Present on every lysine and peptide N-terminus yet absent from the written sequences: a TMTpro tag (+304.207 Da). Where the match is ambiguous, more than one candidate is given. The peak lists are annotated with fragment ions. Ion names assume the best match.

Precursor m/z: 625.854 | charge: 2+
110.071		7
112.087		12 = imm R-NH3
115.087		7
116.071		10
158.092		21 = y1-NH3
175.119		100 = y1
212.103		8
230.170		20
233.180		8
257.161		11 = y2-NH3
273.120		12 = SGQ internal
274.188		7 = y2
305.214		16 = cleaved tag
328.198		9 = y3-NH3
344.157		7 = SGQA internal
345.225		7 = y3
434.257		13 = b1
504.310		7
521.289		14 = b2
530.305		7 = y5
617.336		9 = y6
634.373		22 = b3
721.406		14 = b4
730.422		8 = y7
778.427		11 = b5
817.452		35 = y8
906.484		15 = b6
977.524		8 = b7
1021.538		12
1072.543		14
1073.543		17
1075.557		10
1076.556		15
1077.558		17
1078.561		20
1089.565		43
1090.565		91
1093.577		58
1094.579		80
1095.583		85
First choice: ESLSGQAVR
Reliability: 99%
Alternatives: none
Modified residues: only the fixed ones
Formula: C46[13C]7H92N14[15N]2O18
Monoisotopic mass: 1249.6951 Da
Bonds covered: 8 of 8
Precursor neutral mass: 1249.693 Da
Order taken from the database: none

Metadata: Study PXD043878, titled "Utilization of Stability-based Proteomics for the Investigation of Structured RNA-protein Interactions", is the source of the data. Organism of origin: Homo sapiens. The sample: strain: LNCaP; material: nuclear lysate. The enzyme used for digestion was trypsin. Fragmentation by HCD; spectra measured on Orbitrap Exploris 480.